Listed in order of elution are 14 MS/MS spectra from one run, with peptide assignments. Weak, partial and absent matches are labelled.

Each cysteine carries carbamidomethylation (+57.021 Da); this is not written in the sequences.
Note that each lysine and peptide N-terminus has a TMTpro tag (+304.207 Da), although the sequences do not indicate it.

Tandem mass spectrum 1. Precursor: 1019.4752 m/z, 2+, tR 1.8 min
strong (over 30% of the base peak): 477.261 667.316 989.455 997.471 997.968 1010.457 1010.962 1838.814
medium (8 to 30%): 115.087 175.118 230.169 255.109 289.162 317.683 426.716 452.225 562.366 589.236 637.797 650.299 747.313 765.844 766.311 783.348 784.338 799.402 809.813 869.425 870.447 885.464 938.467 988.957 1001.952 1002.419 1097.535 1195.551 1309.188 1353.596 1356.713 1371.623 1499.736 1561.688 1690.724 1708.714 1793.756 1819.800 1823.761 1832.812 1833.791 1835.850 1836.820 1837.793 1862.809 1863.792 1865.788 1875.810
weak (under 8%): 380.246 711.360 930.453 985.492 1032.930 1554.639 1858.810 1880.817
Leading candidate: GDFSSANN[+0.9840]RDNTYNR at M+2 [75%]; else GDFSSAN[+0.9840]NRDNTYNR at M+2 [15%]
Source protein: Fibrinogen alpha chain (FGA, P02671)
Species: Homo sapiens
Fragment assignments under the best match:
175.118 → y1+
289.162 → y2+
452.225 → y3+
477.261 → b2+
650.299 → y5-NH3+
667.316 → y5+
711.360 → b4+
784.338 → b12-NH3++
869.425 → b6+

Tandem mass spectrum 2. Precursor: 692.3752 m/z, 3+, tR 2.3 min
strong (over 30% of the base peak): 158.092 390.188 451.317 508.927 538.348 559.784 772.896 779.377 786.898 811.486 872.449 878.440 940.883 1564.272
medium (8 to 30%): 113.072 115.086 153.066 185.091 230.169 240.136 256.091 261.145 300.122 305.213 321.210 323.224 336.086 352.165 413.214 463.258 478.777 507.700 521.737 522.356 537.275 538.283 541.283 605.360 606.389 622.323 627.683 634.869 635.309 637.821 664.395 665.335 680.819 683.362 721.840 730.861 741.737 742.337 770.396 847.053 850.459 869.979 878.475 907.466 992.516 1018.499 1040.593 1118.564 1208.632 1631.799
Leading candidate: EEESVRTQ[+0.9840]SSVSK [85%]; else EEESVRTQSSVSK at M+1 [5%]
A deamidated peptide is hard to tell from a heavier isotope of the unmodified one.
Theoretical neutral mass: 2074.1039 Da
Backbone bonds with an ion: 5 of 12
Source protein: Synaptopodin-2 (SYNPO2, Q9UMS6)
Species: Homo sapiens
Residues the ladder does not order: E1-S4, R6-Q8, S9-V11
Fragment assignments under the best match:
305.213 → cleaved tag
451.317 → y1+
538.348 → y2+
559.784 → b7-NH3++
779.377 → b4+
811.486 → y5+
878.440 → b5+
1118.564 → b7-NH3+

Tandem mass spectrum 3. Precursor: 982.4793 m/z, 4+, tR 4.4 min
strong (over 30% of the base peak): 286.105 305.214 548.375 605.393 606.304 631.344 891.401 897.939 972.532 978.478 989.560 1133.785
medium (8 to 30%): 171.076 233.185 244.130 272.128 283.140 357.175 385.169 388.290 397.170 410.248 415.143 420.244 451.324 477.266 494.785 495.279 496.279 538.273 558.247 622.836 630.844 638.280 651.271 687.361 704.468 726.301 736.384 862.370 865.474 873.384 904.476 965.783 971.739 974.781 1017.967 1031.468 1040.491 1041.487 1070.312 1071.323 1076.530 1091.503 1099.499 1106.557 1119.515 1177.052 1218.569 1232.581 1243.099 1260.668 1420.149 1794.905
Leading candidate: DGEP[+15.9949]GDP[+15.9949]GEDGKP[+15.9949]GDTGPQGFP[+15.9949]GTP[+15.9949]GDVGPK [40%]; else another sequence or form [60%]
Fragment assignments:
171.076 → internal P[+15.9949]G
283.140 → internal GPQ
286.105 → internal P[+15.9949]GD
305.214 → cleaved tag
385.169 → internal P[+15.9949]GTP[+15.9949]
410.248 → y5++
420.244 → b1+
451.324 → y1+
477.266 → b2+
495.279 → y7++
548.375 → y2+
605.393 → y3+
606.304 → b3+
630.844 → y10++
704.468 → y4+
873.384 → b6-H2O+
891.401 → b6+
897.939 → b12++
904.476 → internal P[+15.9949]GEDGK
972.532 → y7-NH3+
989.560 → y7+
1031.468 → b15-H2O++
1040.491 → b15++
1119.515 → b17++
1260.668 → y10+

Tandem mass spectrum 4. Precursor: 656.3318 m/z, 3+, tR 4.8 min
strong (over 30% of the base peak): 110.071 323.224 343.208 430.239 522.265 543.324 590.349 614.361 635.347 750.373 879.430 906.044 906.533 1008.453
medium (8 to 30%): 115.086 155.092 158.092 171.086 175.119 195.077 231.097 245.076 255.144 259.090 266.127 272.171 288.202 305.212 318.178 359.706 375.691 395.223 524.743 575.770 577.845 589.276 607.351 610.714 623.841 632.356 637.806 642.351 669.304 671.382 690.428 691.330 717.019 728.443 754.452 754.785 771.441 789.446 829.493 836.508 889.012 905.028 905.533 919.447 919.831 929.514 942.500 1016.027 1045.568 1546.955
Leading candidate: GCLDEETSRALSAPR at M+1 [90%]
Theoretical neutral mass: 1964.9910 Da
Backbone bonds with an ion: 10 of 14
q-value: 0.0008
Source protein: Plectin (PLEC, Q15149)
Species: Homo sapiens
Residues the ladder does not order: G1-C2, T7-R9
Fragment assignments:
158.092 → y1-NH3+
175.119 → y1+
231.097 → internal ET
245.076 → internal DE
255.144 → y2-NH3+
259.090 → internal EE
272.171 → y2+
305.212 → cleaved tag
343.208 → y3+
430.239 → y4+
522.265 → b2+
543.324 → y5+
607.351 → a3+
614.361 → y6+
635.347 → b3+
750.373 → b4+
1008.453 → b6+

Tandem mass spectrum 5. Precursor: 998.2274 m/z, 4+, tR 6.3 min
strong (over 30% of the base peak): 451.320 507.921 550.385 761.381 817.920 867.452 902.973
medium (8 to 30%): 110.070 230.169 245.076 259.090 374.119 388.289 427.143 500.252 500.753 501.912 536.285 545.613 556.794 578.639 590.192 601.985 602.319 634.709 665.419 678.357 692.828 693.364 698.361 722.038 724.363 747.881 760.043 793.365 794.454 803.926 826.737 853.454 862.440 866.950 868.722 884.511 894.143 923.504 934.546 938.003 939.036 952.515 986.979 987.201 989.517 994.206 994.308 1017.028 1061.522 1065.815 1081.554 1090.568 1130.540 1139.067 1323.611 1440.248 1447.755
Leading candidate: CGSGPVHISGQHLVAVEEDAESEDEEEEDVK at M+1 [99%]
Theoretical neutral mass: 3987.8777 Da
Backbone bonds with an ion: 16 of 30
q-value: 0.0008
Source protein: Nucleophosmin (NPM1, P06748)
Species: Homo sapiens
Residues the ladder does not order: C1-V6, S9-H12, A20-E26
Fragment assignments:
110.070 → imm(H)
245.076 → internal ED
259.090 → internal EE
374.119 → internal EED
451.320 → y1+
500.252 → b7++
500.753 → b7++ M+1
507.921 → b12+++
545.613 → b13+++
550.385 → y2+
556.794 → b8++
578.639 → b14+++
602.319 → b15+++
665.419 → y3+
678.357 → b17+++
761.381 → b12++
794.454 → y4+
817.920 → b13++
862.440 → b6+
867.452 → b14++
902.973 → b15++
923.504 → y5+
952.515 → b16++
1017.028 → b17++
1065.815 → b27+++
1081.554 → b18++
1130.540 → b19-NH3++
1139.067 → b19++

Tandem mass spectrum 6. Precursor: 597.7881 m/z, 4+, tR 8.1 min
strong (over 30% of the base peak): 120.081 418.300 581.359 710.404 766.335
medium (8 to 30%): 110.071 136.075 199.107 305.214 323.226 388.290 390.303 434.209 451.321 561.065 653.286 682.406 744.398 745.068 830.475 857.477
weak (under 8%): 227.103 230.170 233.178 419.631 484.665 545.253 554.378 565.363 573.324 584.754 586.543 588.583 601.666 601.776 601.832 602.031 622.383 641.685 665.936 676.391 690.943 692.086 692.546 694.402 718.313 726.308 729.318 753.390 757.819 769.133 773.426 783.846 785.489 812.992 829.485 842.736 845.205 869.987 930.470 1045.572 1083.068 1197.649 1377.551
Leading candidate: IYEFPETDDEEENK, carrying a sodium ion in place of a proton (+21.982 Da) at an undetermined site [90%]
Source protein: Septin-7 (SEPTIN7, Q16181)
Species: Homo sapiens
Fragment assignments:
120.081 → imm(F)
136.075 → imm(Y)
199.107 → internal PE-CO
227.103 → internal PE
305.214 → cleaved tag
390.303 → a1+
418.300 → b1+
451.321 → y1+
545.253 → y6++
565.363 → y2+
581.359 → b2+
653.286 → y8++
676.391 → y3-H2O+
682.406 → a3+
694.402 → y3+
710.404 → b3+
757.819 → y10-NH3++
766.335 → y10++
857.477 → b4+

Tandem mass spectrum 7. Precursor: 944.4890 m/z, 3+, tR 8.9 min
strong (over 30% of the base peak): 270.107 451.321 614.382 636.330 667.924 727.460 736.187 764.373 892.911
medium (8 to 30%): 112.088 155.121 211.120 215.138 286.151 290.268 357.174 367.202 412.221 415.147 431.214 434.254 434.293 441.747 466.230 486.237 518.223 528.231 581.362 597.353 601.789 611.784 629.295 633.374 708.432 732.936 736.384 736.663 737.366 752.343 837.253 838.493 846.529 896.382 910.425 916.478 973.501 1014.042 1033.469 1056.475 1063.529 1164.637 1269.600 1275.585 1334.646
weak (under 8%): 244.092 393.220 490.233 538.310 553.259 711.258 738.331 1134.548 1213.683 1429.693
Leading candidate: ESDGAPGDLTSLEN[+0.9840]ERQIYK [50%]; else ESDGAPGDLTSLENERQ[+0.9840]IYK [30%]; else another sequence or form [20%]
Fragment assignments under the best match:
112.088 → imm(R-NH3)
244.092 → internal DGA
270.107 → internal PGD
431.214 → internal TSLE
434.254 → b1+
434.293 → y1-NH3+
451.321 → y1+
597.353 → y2-NH3+
614.382 → y2+
727.460 → y3+
764.373 → b5+
838.493 → y4-NH3+
1033.469 → b8+
1334.646 → b11+
1429.693 → b12-H2O+

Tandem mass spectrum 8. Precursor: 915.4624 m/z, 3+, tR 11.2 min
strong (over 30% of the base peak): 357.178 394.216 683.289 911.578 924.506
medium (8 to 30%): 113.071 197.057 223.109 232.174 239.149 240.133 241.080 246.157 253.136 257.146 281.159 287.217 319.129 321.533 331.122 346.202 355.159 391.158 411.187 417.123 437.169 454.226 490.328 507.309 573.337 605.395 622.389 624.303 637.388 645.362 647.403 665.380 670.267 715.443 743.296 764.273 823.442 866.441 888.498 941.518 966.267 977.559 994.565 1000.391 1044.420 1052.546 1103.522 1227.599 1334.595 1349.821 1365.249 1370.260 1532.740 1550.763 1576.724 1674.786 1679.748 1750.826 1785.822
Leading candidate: TTTTNTQ[+0.9840]VEGDDEAAFLERLAR at M+1 [20%]; else TTTTNTQVEGDDEAAFLERLAR at M+2 [15%]; else another sequence or form [65%]
A deamidated peptide is hard to tell from a heavier isotope of the unmodified one.
Fragment assignments under the best match:
246.157 → y2+
507.309 → b2+
823.442 → b5+
924.506 → b6+
1679.748 → b13-H2O+
1750.826 → b14-H2O+

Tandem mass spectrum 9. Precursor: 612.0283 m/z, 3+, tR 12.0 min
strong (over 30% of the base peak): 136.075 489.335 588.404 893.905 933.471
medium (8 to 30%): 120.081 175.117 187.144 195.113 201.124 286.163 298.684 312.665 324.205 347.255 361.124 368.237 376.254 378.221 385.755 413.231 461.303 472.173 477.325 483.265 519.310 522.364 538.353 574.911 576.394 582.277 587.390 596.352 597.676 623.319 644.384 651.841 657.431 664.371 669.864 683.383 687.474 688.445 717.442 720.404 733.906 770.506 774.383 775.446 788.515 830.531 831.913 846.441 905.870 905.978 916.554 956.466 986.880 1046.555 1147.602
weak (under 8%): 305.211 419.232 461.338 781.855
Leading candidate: AIVVTLSYSLQT[-18.0106]PR [85%]; else another sequence or form [15%]
Theoretical neutral mass: 1833.0685 Da
Backbone bonds with an ion: 11 of 13
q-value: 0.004
Source protein: Integrin alpha-7 (ITGA7, Q13683)
Species: Homo sapiens
Residues the ladder does not order: Q11-P13
Fragment assignments:
136.075 → imm(Y)
175.117 → y1+
201.124 → internal VT
298.684 → y5++
305.211 → cleaved tag
376.254 → b1+
461.338 → a2+
483.265 → y4+
489.335 → b2+
588.404 → b3+
596.352 → y5+
664.371 → y12-H2O++
683.383 → y6+
687.474 → b4+
770.506 → b5-H2O+
788.515 → b5+
846.441 → y7+
933.471 → y8+
1046.555 → y9+
1147.602 → y10+

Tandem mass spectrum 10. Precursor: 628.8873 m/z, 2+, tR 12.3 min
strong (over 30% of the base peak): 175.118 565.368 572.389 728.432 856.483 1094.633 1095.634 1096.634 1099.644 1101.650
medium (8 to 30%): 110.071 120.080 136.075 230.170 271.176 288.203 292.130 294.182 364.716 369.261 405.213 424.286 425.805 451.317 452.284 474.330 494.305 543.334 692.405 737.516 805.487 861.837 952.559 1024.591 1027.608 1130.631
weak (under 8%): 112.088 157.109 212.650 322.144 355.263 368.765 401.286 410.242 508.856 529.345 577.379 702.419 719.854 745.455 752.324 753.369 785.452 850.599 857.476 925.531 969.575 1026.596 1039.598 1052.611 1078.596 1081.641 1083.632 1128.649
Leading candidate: FLYQILR [80%]; else FLYQLLR [20%]
Leucine and isoleucine cannot be told apart here.
Fragment assignments under the best match:
112.088 → imm(R-NH3)
120.080 → imm(F)
136.075 → imm(Y)
157.109 → y1-H2O+
175.118 → y1+
271.176 → y2-NH3+
288.203 → y2+
401.286 → y3+
405.213 → internal LYQ
424.286 → a1+
452.284 → b1+
529.345 → y4+
565.368 → b2+
692.405 → y5+
728.432 → b3+
805.487 → y6+
856.483 → b4+
952.559 → b5-NH3+
969.575 → b5+

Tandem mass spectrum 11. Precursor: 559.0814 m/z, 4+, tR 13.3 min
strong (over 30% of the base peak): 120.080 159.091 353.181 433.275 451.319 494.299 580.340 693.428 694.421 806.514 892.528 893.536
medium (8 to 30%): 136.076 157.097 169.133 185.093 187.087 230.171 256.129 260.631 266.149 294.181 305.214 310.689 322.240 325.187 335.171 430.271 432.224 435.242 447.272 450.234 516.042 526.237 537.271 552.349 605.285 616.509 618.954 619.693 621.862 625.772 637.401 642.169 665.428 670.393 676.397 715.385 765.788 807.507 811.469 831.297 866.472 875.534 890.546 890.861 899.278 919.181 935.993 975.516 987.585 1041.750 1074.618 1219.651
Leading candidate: QFLISPPASPPVGWK at M+1 [99%]
Theoretical neutral mass: 2231.2964 Da
Backbone bonds with an ion: 12 of 14
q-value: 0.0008
Residues the ladder does not order: P7-A8, P11-V12
Fragment assignments:
120.080 → imm(F)
157.097 → internal VG
159.091 → imm(W)
185.093 → internal SP
256.129 → internal PAS
266.149 → internal PPA
294.181 → internal PPV
305.214 → cleaved tag
310.689 → y2-NH3++
353.181 → internal SPPA
433.275 → b1+
450.234 → internal PPASP
451.319 → y1+
494.299 → y6++
552.349 → a2+
580.340 → b2+
621.862 → y9++
637.401 → y2+
665.428 → a3+
670.393 → y10++
676.397 → b3-NH3+
693.428 → b3+
694.421 → y3+
806.514 → b4+
875.534 → b5-H2O+
890.546 → y5+
893.536 → b5+
987.585 → y6+
1074.618 → y7+

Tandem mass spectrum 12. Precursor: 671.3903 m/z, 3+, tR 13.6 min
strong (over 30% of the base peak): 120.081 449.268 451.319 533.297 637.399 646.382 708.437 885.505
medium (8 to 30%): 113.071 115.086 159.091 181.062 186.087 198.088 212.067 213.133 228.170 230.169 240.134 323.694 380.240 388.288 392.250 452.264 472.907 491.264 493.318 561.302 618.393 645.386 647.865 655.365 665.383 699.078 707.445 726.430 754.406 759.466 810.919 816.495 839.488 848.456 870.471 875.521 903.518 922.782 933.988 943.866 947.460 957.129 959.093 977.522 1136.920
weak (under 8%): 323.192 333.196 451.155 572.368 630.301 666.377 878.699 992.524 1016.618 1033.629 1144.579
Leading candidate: NNLLGSLRMAWK at M+1 [90%]
Theoretical neutral mass: 2010.1694 Da
Backbone bonds with an ion: 10 of 11
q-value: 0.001
Source protein: Triacylglycerol hydrolase DDHD2 (DDHD2, O94830)
Species: Homo sapiens
Residues the ladder does not order: N1-N2
Fragment assignments:
159.091 → imm(W)
451.319 → y1+
533.297 → b2+
618.393 → a3+
637.399 → y2+
646.382 → b3+
665.383 → precursor-NH3+++
708.437 → y3+
759.466 → b4+
816.495 → b5+
839.488 → y4+
875.521 → a6+
885.505 → b6-H2O+
903.518 → b6+
1016.618 → b7+

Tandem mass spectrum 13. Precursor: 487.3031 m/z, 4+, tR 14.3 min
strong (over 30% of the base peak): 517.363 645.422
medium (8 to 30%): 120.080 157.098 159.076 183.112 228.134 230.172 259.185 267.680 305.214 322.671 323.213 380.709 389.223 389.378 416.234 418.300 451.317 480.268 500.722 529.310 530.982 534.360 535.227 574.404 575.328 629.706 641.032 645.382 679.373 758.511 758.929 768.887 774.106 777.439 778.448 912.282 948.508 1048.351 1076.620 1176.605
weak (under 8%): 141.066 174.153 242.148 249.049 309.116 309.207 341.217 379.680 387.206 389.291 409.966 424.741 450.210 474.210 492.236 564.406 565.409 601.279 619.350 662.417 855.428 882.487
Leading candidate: IVQLLAGVADQT[-18.0106]K [90%]
Theoretical neutral mass: 1945.1857 Da
Backbone bonds with an ion: 9 of 12
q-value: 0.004
Source protein: Electrogenic aspartate/glutamate antiporter SLC25A12, mitochondrial (SLC25A12, O75746)
Species: Homo sapiens
Residues the ladder does not order: L5-V8
Fragment assignments:
228.134 → internal AGV
242.148 → internal LAG
267.680 → y2++
305.214 → cleaved tag
341.217 → internal VQL
380.709 → y4-NH3++
389.223 → y4++
416.234 → y5-NH3++
418.300 → b1+
424.741 → y5++
451.317 → y1+
517.363 → b2+
534.360 → y2+
645.382 → y3-NH3+
645.422 → b3+
662.417 → y3+
758.511 → b4+
777.439 → y4+

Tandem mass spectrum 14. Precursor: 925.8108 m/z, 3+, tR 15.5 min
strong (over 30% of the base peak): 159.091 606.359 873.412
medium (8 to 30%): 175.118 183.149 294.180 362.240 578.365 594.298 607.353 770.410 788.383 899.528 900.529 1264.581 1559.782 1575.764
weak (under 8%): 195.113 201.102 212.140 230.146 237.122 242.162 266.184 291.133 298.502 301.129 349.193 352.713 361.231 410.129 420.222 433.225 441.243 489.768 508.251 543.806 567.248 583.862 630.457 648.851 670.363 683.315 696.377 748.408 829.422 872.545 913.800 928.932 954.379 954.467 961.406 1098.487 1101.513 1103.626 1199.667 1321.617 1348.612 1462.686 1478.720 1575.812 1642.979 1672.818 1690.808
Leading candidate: GPFPPVWNPITYLDHNNFWR at M+1 [99%]
Theoretical neutral mass: 2773.4090 Da
Backbone bonds with an ion: 10 of 19
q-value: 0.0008
Source protein: Amine oxidase [flavin-containing] B (MAOB, P27338)
Species: Homo sapiens
Residues the ladder does not order: P2-F3, P4-V6, W7-N8, L13-D14, H15-W19
Fragment assignments:
159.091 → imm(W)
175.118 → y1+
195.113 → internal PP
294.180 → internal PPV
301.129 → internal WN
362.240 → b1+
578.365 → a3+
594.298 → internal PPVWN
606.359 → b3+
683.315 → y10++
788.383 → y12++
873.412 → y6+
899.528 → b6+
900.529 → b6+ M+1
1101.513 → y8+
1199.667 → b8+
1264.581 → y9+
1348.612 → y10-NH3+
1478.720 → y11+
1575.764 → y12+
1672.818 → y13-NH3+

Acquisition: Sample species: Homo sapiens. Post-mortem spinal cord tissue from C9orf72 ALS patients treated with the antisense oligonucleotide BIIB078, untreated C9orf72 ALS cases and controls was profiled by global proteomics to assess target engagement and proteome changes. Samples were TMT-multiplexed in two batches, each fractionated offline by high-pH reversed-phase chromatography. Experimental condition: run type: fraction series; material: spinal cord tissue; extract: high-pH reversed-phase peptide fraction; fraction: 43. Proteolysis was carried out with trypsin. Acquisition details: instrument Orbitrap Astral, fragmentation HCD.